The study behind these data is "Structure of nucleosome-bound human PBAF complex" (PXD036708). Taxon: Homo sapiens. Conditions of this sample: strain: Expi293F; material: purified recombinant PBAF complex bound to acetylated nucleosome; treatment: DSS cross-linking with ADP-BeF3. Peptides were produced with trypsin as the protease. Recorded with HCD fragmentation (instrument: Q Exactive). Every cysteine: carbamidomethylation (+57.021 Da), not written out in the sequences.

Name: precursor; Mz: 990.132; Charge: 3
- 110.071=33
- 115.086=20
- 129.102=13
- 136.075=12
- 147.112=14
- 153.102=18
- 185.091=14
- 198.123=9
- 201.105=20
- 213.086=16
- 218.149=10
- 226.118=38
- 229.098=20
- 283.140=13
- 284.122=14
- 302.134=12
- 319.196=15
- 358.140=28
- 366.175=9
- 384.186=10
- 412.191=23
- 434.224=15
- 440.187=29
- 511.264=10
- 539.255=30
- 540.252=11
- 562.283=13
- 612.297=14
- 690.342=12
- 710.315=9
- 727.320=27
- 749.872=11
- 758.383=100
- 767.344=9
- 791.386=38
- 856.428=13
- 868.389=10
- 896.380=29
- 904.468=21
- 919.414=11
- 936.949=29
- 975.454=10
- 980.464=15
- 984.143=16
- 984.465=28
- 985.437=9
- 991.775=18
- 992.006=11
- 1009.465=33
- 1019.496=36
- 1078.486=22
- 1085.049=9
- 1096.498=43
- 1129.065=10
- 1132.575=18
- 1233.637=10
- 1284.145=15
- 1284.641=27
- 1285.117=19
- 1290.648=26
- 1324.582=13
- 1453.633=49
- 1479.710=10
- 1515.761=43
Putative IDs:
1. TSNHVGNGEISPMEPQGTLDITQQDTAK (confidence 99%)
Modified residues: none
Monoisotopic mass: 2967.3880 Da
Cleavages seen: 21 of 27
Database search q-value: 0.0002
Species: Homo sapiens
Measured neutral mass: 2967.374 Da
Order taken from the database: T1-H4, G6-N7, P12-M13, P15-Q16
Assignments: 110.071 [imm H], 129.102 [y1-H2O], 147.112 [y1], 185.091 [int(SP)], 198.123 [int(PQ-CO)], 201.105 [int(PM-CO)], 218.149 [y2], 226.118 [int(PQ)], 229.098 [int(PM)], 283.140 [int(PQG)], 319.196 [y3], 358.140 [int(PME)], 384.186 [int(PQGT)], 412.191 [a4], 434.224 [y4], 440.187 [b4], 511.264 [a5], 539.255 [b5], 562.283 [y5], 612.297 [int(PQGTLD)], 690.342 [y6], 710.315 [b7], 727.320 [b14^2+], 749.872 [y14-NH3^2+], 758.383 [y14^2+], 767.344 [b8], 791.386 [y7], 868.389 [b17^2+], 896.380 [b9], 904.468 [y8], 936.949 [y17^2+], 975.454 [b19^2+], 980.464 [y18^2+], 984.465 [p-NH3^3+], 1009.465 [b10], 1019.496 [y9], 1078.486 [b11-H2O], 1096.498 [b11], 1132.575 [y10], 1233.637 [y11], 1290.648 [y12], 1324.582 [b13], 1453.633 [b14], 1515.761 [y14]